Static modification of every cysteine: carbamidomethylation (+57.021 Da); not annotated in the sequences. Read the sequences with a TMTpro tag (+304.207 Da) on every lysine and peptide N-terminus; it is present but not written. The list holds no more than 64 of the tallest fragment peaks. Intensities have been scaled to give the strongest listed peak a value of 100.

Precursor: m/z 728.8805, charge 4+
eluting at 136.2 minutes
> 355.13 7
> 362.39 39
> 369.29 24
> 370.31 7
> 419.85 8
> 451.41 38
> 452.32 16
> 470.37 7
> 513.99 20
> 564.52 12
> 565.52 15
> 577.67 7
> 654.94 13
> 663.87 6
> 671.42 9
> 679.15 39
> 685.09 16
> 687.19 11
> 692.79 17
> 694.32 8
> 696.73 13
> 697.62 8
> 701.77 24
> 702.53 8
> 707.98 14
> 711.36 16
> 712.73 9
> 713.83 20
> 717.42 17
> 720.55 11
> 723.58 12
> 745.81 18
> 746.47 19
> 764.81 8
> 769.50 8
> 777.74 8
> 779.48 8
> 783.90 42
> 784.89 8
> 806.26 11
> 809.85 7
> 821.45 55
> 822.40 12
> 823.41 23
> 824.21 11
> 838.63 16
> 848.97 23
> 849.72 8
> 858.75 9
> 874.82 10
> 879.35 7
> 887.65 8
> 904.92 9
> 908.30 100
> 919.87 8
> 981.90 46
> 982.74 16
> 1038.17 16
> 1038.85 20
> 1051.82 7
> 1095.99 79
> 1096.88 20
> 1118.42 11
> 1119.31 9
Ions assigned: 362.39 y6 2+; 369.29 y3; 370.31 y3 13C; 723.58 y6; 806.26 b12 2+; 838.63 y7; 874.82 b13 2+; 887.65 y15 2+; 981.90 b15 2+; 1038.17 b16 2+; 1095.99 b17 2+
Candidate: SYSAVDVLQTLEHVDLDPQEPPR, 0.90
Monoisotopic mass: 2911.4888 Da | Error: +1.4 ppm | Matched intensity: 24% | Backbone bonds with an ion: 7 of 22 | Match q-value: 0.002 | Source protein: Malonyl-CoA-acyl carrier protein transacylase, mitochondrial (MCAT, Q8IVS2) | Position in protein: 368-390 | Taxon: Homo sapiens | Neutral mass: 2911.493 Da | Residues the ladder does not order: S1-L8, Q9-E12, V14-D15, P18-E20, P21-R23

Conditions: Material from Homo sapiens was analysed. Recorded for this sample: strain: Ramos; material: cells. Proteins were subjected to digestion with trypsin. For these spectra the fragmentation method was CID. Fragment tolerance: 0.5 m/z.